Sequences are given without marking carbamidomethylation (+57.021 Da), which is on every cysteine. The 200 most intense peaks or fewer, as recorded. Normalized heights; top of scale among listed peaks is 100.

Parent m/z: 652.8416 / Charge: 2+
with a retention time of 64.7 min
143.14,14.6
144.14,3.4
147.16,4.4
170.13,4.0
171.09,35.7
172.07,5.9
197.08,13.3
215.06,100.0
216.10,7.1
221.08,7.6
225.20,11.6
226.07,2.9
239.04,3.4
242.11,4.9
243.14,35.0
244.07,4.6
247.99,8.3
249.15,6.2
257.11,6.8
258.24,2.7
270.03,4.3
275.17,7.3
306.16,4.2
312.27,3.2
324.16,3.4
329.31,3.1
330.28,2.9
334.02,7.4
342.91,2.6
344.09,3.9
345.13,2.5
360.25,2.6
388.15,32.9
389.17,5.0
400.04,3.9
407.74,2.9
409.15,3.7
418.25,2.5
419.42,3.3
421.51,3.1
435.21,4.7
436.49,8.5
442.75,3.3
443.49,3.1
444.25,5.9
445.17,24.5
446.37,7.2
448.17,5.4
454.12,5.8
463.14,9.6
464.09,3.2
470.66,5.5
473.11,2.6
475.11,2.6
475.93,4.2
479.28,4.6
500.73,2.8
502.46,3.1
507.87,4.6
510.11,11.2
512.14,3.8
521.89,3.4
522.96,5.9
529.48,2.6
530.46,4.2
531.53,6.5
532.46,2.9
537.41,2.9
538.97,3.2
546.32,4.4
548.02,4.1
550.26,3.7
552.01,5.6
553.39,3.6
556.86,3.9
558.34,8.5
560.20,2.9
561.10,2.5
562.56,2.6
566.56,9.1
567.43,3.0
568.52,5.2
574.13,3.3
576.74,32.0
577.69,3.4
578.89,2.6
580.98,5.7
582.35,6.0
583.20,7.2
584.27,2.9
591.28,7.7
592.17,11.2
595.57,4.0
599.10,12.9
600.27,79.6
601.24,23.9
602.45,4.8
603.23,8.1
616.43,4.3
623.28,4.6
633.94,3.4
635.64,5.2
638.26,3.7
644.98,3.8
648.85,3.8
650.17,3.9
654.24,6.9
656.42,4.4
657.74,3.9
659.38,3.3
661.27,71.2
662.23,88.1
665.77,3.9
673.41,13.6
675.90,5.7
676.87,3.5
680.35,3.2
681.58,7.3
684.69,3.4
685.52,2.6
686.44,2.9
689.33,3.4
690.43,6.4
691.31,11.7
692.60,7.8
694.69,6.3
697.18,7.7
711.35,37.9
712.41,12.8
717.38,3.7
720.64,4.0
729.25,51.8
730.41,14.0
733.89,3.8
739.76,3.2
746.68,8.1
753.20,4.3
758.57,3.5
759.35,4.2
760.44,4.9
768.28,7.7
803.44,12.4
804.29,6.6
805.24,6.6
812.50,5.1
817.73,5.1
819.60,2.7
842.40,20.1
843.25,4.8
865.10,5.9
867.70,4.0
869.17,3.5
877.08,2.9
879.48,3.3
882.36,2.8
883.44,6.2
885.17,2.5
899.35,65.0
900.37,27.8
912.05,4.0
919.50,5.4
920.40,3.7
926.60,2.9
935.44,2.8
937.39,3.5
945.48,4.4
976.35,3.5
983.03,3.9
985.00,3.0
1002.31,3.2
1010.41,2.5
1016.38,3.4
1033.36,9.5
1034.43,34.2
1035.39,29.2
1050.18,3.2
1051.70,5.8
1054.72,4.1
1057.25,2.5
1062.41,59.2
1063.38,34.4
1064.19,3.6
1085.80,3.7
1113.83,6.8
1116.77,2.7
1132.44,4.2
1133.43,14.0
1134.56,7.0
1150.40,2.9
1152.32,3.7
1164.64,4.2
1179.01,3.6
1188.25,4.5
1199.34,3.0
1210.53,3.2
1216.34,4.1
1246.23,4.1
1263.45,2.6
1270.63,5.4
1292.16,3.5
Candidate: EIYGIEPDLQK
Estimated confidence: very high, 99%
Competing matches: none
Chemical formula: C59H93N13O20
Monoisotopic mass: 1303.6660 Da
Matched intensity: 35%
Bond coverage: 7 of 10
Source protein: Anaerobic ribonucleoside-triphosphate reductase (nrdD, D6GQE0)
Protein's organism: Filifactor alocis
Measured neutral mass: 1303.669 Da
Matched peaks: 215.06 (a2), 600.27 (y5), 899.35 (y8), 1062.41 (y9), 729.25 (y6), 243.14 (b2), 1063.38 (y9 isotope), 388.15 (y3), 900.37 (y8 isotope), 445.17 (b4-H2O), 601.24 (y5 isotope), 842.40 (y7), 730.41 (y6 isotope), 225.20 (b2-H2O), 463.14 (b4), 558.34 (b5-H2O), 275.17 (y2), 389.17 (y3 isotope), 843.25 (y7 isotope), 464.09 (b4 isotope)

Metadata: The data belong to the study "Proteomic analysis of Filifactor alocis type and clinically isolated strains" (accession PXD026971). Derived from Filifactor alocis. Plate-grown cells (FAA, anaerobic, 3 days) suspended in PBS, digested with PreOmics iST kit; nano-LC C18 (EASY-Spray) 110 min gradient, Orbitrap Fusion DDA, HCD ion trap MS/MS; pooled reference sample for Progenesis label-free quantification. Recorded for this sample: material: cells; medium: fastidious anaerobe agar; time: 3 days; extract: tryptic digest (PreOmics iST). Proteolysis: trypsin. Instrument = Orbitrap Fusion; fragmentation = HCD. MS2 resolution: low (0.5 m/z tolerance).